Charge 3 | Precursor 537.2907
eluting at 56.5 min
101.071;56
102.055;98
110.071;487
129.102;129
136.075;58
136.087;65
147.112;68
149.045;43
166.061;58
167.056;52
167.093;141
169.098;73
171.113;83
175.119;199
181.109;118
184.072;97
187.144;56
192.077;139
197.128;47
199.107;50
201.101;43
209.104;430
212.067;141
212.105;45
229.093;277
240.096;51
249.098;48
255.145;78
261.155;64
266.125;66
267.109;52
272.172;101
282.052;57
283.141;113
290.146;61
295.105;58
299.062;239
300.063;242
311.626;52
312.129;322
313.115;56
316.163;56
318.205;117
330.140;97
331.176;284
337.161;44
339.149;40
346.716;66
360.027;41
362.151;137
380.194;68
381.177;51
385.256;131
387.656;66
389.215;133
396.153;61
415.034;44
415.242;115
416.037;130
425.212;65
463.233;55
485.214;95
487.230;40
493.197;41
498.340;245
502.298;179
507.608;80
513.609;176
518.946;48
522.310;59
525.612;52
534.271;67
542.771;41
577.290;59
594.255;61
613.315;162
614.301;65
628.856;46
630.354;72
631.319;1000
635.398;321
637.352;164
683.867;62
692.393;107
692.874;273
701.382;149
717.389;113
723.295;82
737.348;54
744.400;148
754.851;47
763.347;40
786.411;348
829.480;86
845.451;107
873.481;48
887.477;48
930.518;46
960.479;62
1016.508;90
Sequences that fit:
- AHQTELTH[Carbamidomethyl]HLLPR (fairly high)
Modified residues: carbamidomethylation on H8
Formula: C70H112N24O20
Calculated monoisotopic mass: 1608.8485 Da
Matched intensity: 32%
Bond coverage: 11 of 12
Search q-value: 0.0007
Species: Saccharomyces cerevisiae
Precursor neutral mass: 1608.850 Da
Matched peaks: 101.071: immonium Q, 102.055: immonium E, 110.071: immonium H, 175.119: y1, 181.109: a2, 209.104: b2, 255.145: y2-NH3, 272.172: y2, 318.205: y5 2+, 337.161: b3, 385.256: y3, 415.242: y6 2+, 498.340: y4, 513.609: y12 3+, 522.310: y8 2+, 613.315: b10 2+, 635.398: y5, 637.352: y10 2+, 692.874: y11-NH3 2+, 701.382: y11 2+, 829.480: y6, 930.518: y7

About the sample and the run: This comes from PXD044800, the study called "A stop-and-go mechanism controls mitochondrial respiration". The sample material stems from Saccharomyces cerevisiae. Recorded for this sample: material: mitochondria. Enzyme used for proteolysis: trypsin. The experiment used Orbitrap Exploris 480 as its mass spectrometer.